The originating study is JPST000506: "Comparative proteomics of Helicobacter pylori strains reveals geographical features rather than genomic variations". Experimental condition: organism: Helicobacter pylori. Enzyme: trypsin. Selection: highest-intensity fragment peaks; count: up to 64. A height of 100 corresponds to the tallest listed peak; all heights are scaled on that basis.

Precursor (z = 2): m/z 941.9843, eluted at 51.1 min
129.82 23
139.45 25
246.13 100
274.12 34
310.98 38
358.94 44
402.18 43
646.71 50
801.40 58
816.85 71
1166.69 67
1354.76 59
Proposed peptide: C[+57.0215]LQEADFIFIEELKK (tentative)
Precursor neutral mass: 1881.954 Da
Peak identities:
129.82 23 ?
139.45 25 ?
246.13 100 a2
274.12 34 b2
310.98 38 ?
358.94 44 ?
402.18 43 b3
646.71 50 ?
801.40 58 ?
816.85 71 ?
1166.69 67 y9
1354.76 59 ?